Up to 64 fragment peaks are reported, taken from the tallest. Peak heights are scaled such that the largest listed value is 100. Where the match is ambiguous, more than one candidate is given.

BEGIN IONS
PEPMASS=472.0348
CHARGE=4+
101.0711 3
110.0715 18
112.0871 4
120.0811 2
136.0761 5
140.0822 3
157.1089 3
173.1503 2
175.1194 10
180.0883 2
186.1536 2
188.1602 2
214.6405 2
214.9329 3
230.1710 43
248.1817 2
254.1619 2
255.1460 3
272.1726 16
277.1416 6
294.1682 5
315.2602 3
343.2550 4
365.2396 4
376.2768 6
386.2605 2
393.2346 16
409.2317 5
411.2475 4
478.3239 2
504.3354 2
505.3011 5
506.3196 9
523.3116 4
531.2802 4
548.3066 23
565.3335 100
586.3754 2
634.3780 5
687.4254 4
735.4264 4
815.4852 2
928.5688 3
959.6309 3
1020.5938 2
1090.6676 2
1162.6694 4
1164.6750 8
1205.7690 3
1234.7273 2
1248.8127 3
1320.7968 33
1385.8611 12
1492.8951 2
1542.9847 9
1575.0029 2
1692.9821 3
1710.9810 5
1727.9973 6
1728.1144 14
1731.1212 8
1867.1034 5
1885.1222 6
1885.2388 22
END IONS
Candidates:
* (tmt)-YIQTLK(tmt)DHRPR [99%]
Chemical formula: C79[13C]8H143N23[15N]2O21; Mass error: +0.1 ppm; Cleavages seen: 9 of 10; From protein: Chitinase domain-containing protein 1 (CHID1, Q9BWS9); Location: 321-331; Organism: Homo sapiens; Residues whose order the peaks leave open: L5-K6
Peak assignments: 175.12 [y1]; 272.17 [y2]; 214.64 [y3^2+]; 565.33 [y4]; 1492.90 [y10]; 393.23 [b1]; 506.32 [b2]; 634.38 [b3]; 735.43 [b4]; 1205.77 [b6]; 1320.80 [b7]; 157.11 [y1-18]; 254.16 [y2-18]; 255.15 [y2-17]; 411.25 [y3-17]; 548.31 [y4-17]; 1020.59 [y6-17]; 1234.73 [y8-17]; 365.24 [a1]; 478.32 [a2]; 1885.12 [parent]; 294.17 [int(HR)]; 586.38 [int(LK(tmt)D)]; 687.43 [int(TLK(tmt)D)]; 101.07 [Q immonium]; 110.07 [H immonium]; 112.09 [R-17 immonium]; 136.08 [Y immonium]; 230.17 [intact tag]

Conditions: The specimen is from Homo sapiens. Sample details: strain: iPSC line with NKX2-1 GFP and SFTPC tdTomato reporters; material: iPSC-derived alveolar epithelial type 2 cells; genotype: doxycycline-inducible KRAS G12D in AAVS1; extract: whole proteome; tmt mix: doxycycline vs vehicle. Enzyme: trypsin. These spectra were measured on Q Exactive HF-X. Multiply charged fragments may be listed at their singly charged m/z, since the data were charge-deconvoluted.